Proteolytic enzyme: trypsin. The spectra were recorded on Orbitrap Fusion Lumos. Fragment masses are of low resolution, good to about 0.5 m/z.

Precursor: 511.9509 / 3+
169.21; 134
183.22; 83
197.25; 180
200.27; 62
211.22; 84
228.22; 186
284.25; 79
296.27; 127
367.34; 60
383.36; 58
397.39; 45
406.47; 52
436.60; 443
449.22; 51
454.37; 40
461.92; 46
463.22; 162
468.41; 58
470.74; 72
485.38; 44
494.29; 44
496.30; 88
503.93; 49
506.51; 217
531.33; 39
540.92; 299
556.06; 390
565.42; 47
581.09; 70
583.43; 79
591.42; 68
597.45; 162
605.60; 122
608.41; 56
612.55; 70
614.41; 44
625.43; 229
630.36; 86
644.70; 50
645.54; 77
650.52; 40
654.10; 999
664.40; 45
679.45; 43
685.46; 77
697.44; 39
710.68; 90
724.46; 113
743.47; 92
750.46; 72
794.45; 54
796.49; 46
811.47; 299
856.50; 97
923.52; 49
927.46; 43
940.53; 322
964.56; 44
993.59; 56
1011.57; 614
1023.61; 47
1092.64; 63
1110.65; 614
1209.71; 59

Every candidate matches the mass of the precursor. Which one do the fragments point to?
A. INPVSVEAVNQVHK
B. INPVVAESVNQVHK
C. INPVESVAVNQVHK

B = INPVVAESVNQVHK.

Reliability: 99%
Peak labels:
284.25 y2+
383.36 y3+
625.43 y5+
724.46 y6+
811.47 y7+
940.53 y8+
470.74 y8++
1011.57 y9+
506.51 y9++
1110.65 y10+
556.06 y10++
1209.71 y11+
605.60 y11++
654.10 y12++
436.60 y12+++
710.68 y13++
228.22 b2+
1023.61 b10+
494.29 y4-NH3+
608.41 y5-NH3+
794.45 y7-NH3+
923.52 y8-NH3+
993.59 y9-H2O+
1092.64 y10-H2O+
211.22 b2-NH3+
685.46 b13-H2O++
200.27 a2+